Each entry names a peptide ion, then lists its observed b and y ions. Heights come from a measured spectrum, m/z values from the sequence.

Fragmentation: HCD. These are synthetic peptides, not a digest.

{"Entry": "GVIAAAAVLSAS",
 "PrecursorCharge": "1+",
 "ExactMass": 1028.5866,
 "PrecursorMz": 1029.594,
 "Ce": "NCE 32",
 "mz": [157.10, 264.12, 270.18, 341.22, 377.20, 412.26, 483.29, 554.33, 653.40, 766.48],
 "intensity": [1, 1, 16, 21, 2, 29, 58, 100, 37, 4],
 "assignment": ["b2", "y3", "b3", "b4", "y4", "b5", "b6", "b7", "b8", "b9"]}

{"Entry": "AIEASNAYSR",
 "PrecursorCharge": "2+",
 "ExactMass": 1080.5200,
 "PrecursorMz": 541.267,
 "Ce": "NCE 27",
 "mz": [175.12, 185.13, 262.15, 314.17, 349.17, 385.21, 425.21, 449.21, 472.24, 496.25, 505.75, 610.29, 657.32, 697.33, 768.36, 897.41],
 "intensity": [4, 48, 11, 18, 2, 5, 15, 4, 1, 11, 3, 14, 1, 38, 52, 100],
 "assignment": ["y1", "b2", "y2", "b3", "y6^2", "b4", "y3", "y8^2", "b5", "y4", "y9^2", "y5", "b7", "y6", "y7", "y8"]}

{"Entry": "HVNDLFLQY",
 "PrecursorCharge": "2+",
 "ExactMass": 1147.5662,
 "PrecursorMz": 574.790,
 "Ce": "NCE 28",
 "mz": [182.08, 237.13, 290.15, 310.14, 363.68, 420.22, 423.22, 466.20, 579.29, 726.36, 839.44, 967.50],
 "intensity": [18, 3, 2, 14, 8, 6, 3, 6, 33, 100, 36, 13],
 "assignment": ["y1", "b2", "b5^2", "y2", "b6^2", "b7^2", "y3", "b4", "b5", "b6", "b7", "b8"]}

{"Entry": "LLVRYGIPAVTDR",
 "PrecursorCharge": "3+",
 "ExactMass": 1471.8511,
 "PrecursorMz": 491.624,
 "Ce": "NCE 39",
 "mz": [175.12, 227.18, 290.15, 326.24, 329.68, 351.72, 391.19, 482.34, 490.26, 561.30, 574.31, 623.85, 645.41, 658.35, 680.39, 702.43, 815.51, 828.46, 983.60, 991.52],
 "intensity": [75, 14, 7, 2, 55, 1, 40, 17, 81, 100, 3, 26, 4, 80, 10, 73, 32, 2, 2, 3],
 "assignment": ["y1", "b2", "y2", "b3", "y6^2", "b6^2", "y3", "b4", "y4", "y5", "y10^2", "y11^2", "b5", "y6", "y12^2", "b6", "b7", "y8", "b9", "y9"]}

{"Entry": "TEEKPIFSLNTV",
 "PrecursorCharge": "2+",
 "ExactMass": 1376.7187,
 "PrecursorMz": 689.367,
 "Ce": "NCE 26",
 "mz": [118.09, 219.13, 231.10, 333.18, 360.14, 446.26, 466.74, 488.24, 523.28, 533.29, 580.30, 630.83, 680.36, 698.37, 845.44, 890.50, 932.47, 1018.59, 1045.56, 1147.64, 1159.60, 1260.65],
 "intensity": [3, 47, 31, 16, 15, 4, 6, 8, 9, 5, 28, 74, 100, 23, 30, 8, 27, 6, 51, 14, 39, 3],
 "assignment": ["y1", "y2", "b2", "y3", "b3", "y4", "b8^2", "b4", "b9^2", "y5", "b10^2", "b11^2", "y6", "b6", "b7", "y8", "b8", "y9", "b9", "y10", "b10", "b11"]}

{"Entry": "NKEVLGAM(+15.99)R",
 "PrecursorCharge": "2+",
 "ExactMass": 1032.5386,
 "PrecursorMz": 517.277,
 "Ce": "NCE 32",
 "mz": [175.12, 243.15, 372.19, 393.19, 450.21, 460.26, 471.26, 563.30, 584.34, 641.36, 662.37, 791.41],
 "intensity": [15, 39, 40, 3, 43, 29, 18, 51, 5, 3, 75, 100],
 "assignment": ["y1", "b2", "b3", "y3", "y4", "y8^2", "b4", "y5", "b5", "b6", "y6", "y7"]}

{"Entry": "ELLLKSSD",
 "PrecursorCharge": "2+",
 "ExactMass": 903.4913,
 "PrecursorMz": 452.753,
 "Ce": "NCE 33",
 "mz": [134.04, 221.08, 243.13, 299.20, 308.11, 331.69, 356.22, 436.20, 549.29, 662.37],
 "intensity": [15, 6, 20, 3, 6, 5, 2, 100, 70, 28],
 "assignment": ["y1", "y2", "b2", "b5^2", "y3", "y6^2", "b3", "y4", "y5", "y6"]}

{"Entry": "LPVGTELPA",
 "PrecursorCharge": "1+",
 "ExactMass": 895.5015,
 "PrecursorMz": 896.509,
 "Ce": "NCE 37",
 "mz": [187.11, 211.14, 300.19, 310.21, 367.23, 468.28, 597.32, 710.41],
 "intensity": [85, 95, 10, 29, 31, 22, 100, 8],
 "assignment": ["y2", "b2", "y3", "b3", "b4", "b5", "b6", "b7"]}

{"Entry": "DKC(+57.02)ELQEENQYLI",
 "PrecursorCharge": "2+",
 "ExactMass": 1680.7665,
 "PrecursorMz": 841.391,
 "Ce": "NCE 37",
 "mz": [132.10, 244.13, 245.19, 387.68, 404.16, 452.20, 516.72, 533.20, 573.74, 637.77, 646.29, 719.30, 774.35, 903.39, 1032.43, 1146.47, 1274.53],
 "intensity": [25, 43, 100, 6, 46, 11, 8, 59, 11, 36, 79, 9, 58, 43, 36, 29, 28],
 "assignment": ["y1", "b2", "y2", "b6^2", "b3", "b7^2", "b8^2", "b4", "b9^2", "b10^2", "b5", "b11^2", "b6", "b7", "b8", "b9", "b10"]}

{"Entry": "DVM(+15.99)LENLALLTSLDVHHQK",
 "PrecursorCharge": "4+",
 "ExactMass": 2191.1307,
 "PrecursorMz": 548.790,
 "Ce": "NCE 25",
 "mz": [147.11, 215.10, 275.17, 324.68, 362.14, 382.20, 393.22, 412.23, 430.91, 438.74, 475.22, 482.25, 532.78, 549.29, 589.32, 604.26, 611.01, 645.86, 648.36, 660.02, 681.38, 718.31, 737.92, 763.38, 794.94, 831.39, 859.47, 876.47, 902.43, 963.50, 1015.51, 1064.55, 1177.63],
 "intensity": [1, 5, 3, 3, 9, 1, 3, 5, 4, 4, 5, 16, 74, 25, 78, 8, 1, 100, 5, 7, 41, 29, 4, 5, 3, 28, 3, 2, 16, 5, 5, 5, 1],
 "assignment": ["y1", "b2", "y2", "y5^2", "b3", "y6^2", "y10^3", "y3", "y11^3", "y7^2", "b4", "y8^2", "y9^2", "y4", "y10^2", "b5", "y16^3", "y11^2", "y5", "y17^3", "y12^2", "b6", "y13^2", "y6", "y14^2", "b7", "y15^2", "y7", "b8", "y8", "b9", "y9", "y10"]}

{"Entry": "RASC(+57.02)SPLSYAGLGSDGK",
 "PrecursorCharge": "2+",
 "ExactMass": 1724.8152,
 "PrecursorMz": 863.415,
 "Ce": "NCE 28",
 "mz": [147.11, 204.13, 319.16, 406.19, 463.21, 562.24, 576.30, 633.32, 704.36, 772.38, 859.41, 867.42, 954.45, 1022.47, 1093.51, 1150.53, 1263.61, 1320.64, 1407.67, 1522.70, 1579.72],
 "intensity": [26, 100, 32, 27, 85, 24, 21, 74, 32, 25, 35, 14, 16, 38, 49, 44, 43, 27, 20, 69, 12],
 "assignment": ["y1", "y2", "y3", "y4", "y5", "b5", "y6", "y7", "y8", "b7", "b8", "y9", "y10", "b9", "b10", "b11", "b12", "b13", "b14", "b15", "b16"]}

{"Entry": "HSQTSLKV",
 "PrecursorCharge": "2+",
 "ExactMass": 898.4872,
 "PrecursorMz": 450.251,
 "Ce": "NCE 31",
 "mz": [118.09, 225.10, 246.18, 353.16, 359.27, 391.71, 446.30, 454.20, 541.24, 547.34, 654.32, 675.40, 762.44, 782.42],
 "intensity": [15, 69, 100, 25, 7, 31, 6, 33, 75, 7, 86, 10, 49, 12],
 "assignment": ["y1", "b2", "y2", "b3", "y3", "b7^2", "y4", "b4", "b5", "y5", "b6", "y6", "y7", "b7"]}

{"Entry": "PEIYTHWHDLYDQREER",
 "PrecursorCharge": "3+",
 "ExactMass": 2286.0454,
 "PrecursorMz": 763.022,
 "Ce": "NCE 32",
 "mz": [175.12, 227.10, 304.16, 340.19, 359.19, 503.25, 554.77, 612.29, 680.82, 717.36, 741.36, 773.86, 832.39, 842.38, 892.91, 927.44, 974.44, 992.45, 995.45, 1030.98, 1064.49, 1095.50, 1108.54, 1179.52, 1570.70],
 "intensity": [38, 100, 29, 32, 66, 12, 38, 10, 35, 24, 16, 75, 5, 37, 53, 4, 82, 6, 6, 55, 4, 28, 14, 6, 4],
 "assignment": ["y1", "b2", "y2", "b3", "y5^2", "b4", "y8^2", "y9^2", "y10^2", "y5", "b6", "y11^2", "y6", "y12^2", "y13^2", "b7", "y14^2", "b15^2", "y7", "y15^2", "b8", "y16^2", "y8", "b9", "b12"]}